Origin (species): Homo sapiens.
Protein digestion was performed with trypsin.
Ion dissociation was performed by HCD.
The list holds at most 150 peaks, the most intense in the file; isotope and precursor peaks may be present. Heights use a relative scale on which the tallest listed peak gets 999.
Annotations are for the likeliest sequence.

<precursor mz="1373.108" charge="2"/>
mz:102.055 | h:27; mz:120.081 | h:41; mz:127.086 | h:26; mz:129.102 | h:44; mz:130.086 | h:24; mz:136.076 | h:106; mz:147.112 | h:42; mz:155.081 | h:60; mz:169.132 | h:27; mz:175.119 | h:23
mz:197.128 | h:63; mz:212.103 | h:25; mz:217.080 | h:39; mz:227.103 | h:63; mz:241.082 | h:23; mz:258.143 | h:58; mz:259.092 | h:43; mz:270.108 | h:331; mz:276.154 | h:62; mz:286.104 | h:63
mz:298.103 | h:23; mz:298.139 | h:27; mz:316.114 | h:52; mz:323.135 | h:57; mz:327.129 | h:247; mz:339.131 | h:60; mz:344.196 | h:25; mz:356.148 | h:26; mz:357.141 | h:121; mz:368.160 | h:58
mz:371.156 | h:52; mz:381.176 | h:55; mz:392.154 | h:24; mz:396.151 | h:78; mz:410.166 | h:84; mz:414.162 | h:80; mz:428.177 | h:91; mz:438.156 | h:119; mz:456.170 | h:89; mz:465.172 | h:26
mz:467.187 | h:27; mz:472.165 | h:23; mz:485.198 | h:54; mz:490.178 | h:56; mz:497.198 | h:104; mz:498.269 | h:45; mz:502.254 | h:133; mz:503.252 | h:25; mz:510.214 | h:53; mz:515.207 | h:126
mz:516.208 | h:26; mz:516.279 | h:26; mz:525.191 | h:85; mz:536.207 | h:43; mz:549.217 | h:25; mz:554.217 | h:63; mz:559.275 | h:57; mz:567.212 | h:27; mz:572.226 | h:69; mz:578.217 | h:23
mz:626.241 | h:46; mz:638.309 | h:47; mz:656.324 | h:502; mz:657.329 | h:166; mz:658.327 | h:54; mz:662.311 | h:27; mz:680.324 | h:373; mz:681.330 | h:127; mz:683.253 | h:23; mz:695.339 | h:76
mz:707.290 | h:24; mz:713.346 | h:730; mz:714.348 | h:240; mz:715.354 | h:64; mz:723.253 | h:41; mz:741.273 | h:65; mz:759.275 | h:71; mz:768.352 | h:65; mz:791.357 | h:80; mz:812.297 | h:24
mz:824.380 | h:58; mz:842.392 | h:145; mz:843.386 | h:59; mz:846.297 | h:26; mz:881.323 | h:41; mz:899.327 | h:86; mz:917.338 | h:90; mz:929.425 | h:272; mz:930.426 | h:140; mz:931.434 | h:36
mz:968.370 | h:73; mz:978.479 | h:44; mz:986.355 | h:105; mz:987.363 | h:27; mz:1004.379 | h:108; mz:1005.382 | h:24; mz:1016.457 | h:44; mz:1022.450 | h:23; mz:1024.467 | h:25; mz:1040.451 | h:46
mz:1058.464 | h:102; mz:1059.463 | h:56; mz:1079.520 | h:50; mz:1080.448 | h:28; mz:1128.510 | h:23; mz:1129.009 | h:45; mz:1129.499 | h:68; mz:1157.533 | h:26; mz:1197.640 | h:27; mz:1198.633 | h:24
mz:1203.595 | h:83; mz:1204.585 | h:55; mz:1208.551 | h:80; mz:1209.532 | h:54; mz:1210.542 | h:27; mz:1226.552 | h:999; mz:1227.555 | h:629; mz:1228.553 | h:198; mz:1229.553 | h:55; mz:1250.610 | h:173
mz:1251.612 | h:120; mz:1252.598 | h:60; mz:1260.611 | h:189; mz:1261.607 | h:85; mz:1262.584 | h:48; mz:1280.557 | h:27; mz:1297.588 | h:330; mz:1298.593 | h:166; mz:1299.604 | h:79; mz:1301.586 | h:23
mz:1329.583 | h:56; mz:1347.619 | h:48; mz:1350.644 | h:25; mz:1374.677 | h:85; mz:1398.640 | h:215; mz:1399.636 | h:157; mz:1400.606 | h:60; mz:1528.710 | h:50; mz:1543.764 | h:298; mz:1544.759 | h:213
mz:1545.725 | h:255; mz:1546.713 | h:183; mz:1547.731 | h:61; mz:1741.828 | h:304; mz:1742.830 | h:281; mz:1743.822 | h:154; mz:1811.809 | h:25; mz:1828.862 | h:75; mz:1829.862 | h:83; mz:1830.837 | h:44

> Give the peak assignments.
- 102.055: Imm-E
- 120.081: Imm-F
- 127.086: int(GP-CO)
- 129.102: y1-H2O
- 130.086: y1-NH3
- 147.112: y1
- 155.081: int(GP)
- 169.132: int(PV-CO)
- 197.128: int(PV)
- 212.103: int(GPG)
- 217.080: int(SE)
- 227.103: int(PE)
- 241.082: int(EE-H2O)
- 258.143: y2-H2O
- 259.092: int(EE)
- 270.108: int(PGD)
- 276.154: y2
- 286.104: b3-H2O
- 298.103: int(EEG-H2O)
- 298.139: int(PAE)
- 316.114: int(EEG)
- 327.129: int(GPGD)
- 344.196: int(PVF)
- 356.148: int(PEE)
- 357.141: int(PGDS)
- 371.156: int(SEGP)
- 381.176: int(PGPE)
- 428.177: int(PGDSA)
- 472.165: b5-H2O
- 490.178: b5
- 502.254: y4
- 515.207: int(PGDSAS)
- 516.208: int(PGDSAS)+i
- 516.279: int(PVFTA)
- 559.275: y5
- 626.241: b7-H2O
- 638.309: y6-H2O
- 656.324: y6
- 657.329: y6+i
- 658.327: y6+2i
- 695.339: y7-H2O
- 713.346: y7
- 714.348: y7+i
- 715.354: y7+2i
- 741.273: b8-H2O
- 759.275: b8
- 824.380: y8-H2O
- 842.392: y8
- 899.327: b10-H2O
- 917.338: b10
- 929.425: y9
- 930.426: y9+i
- 931.434: y9+2i
- 1004.379: b11
- 1005.382: b11+i
- 1040.451: y10-H2O
- 1058.464: y10
- 1059.463: y10+i
- 1128.510: y23²⁺
- 1129.009: y23²⁺+i
- 1129.499: y11
- 1208.551: y12-H2O
- 1209.532: y12-NH3
- 1210.542: y12-NH3+i
- 1226.552: y12
- 1227.555: y12+i
- 1228.553: y12+2i
- 1229.553: y12+3i
- 1280.557: y13-NH3
- 1297.588: y13
- 1298.593: y13+i
- 1299.604: y13+2i
- 1329.583: y27²⁺
- 1398.640: y14
- 1399.636: y14+i
- 1545.725: y15
- 1741.828: y17
- 1742.830: y17+i
- 1743.822: y17+2i
- 1828.862: y18
- 1829.862: y18+i

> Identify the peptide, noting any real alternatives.
1. SSEEGPGDSASPVFTAPAESEGPGPEEK (0.99)

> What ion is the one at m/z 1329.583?
The peak at m/z 1329.583 is the ion y27²⁺, which here means the last 27 residues (SEEGPGDSASPVFTAPAESEGPGPEEK), charge 2+.